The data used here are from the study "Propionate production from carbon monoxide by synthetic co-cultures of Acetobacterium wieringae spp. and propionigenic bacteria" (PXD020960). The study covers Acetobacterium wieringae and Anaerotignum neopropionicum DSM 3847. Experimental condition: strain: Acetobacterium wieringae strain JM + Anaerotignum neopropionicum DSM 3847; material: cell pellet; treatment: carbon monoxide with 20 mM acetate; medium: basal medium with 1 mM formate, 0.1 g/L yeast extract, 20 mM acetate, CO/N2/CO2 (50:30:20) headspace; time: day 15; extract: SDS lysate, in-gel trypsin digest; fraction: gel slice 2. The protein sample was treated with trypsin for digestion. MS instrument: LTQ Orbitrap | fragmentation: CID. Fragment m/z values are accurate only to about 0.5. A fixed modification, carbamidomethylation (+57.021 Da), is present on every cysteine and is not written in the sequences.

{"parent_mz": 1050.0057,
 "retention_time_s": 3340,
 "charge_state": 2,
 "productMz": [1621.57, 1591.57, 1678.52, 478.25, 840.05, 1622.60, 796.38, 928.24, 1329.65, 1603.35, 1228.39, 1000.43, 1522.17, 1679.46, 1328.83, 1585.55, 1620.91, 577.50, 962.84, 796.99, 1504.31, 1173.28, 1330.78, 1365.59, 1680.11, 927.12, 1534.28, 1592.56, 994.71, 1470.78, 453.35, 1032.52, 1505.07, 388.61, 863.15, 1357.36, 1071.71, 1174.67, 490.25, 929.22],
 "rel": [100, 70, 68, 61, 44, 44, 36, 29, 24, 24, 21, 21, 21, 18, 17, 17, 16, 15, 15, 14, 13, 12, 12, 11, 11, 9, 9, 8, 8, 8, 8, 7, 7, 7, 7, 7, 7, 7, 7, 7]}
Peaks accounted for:
  478.25 y4
  1000.43 y8
  1365.59 y11
  1591.57 y13
  796.38 y13++
  1678.52 y14
  840.05 y14++
  962.84 y16++
  1228.39 b11
  1621.57 b14
  490.25 b5-H2O
  863.15 b8-H2O
  1357.36 b12-H2O
  1592.56 y13 M+1
  1622.60 b14 M+1
  1679.46 y14 M+1
Proposed peptides:
  SSFVSPEM(ox)FAEFFVPAYK 0.90
Chemical formula: C101H139N19O28S
Theoretical neutral mass: 2097.9758 Da
Mass error: +10.0 ppm
Cleavages seen: 7 of 17
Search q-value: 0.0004
Organism: Acetobacterium wieringae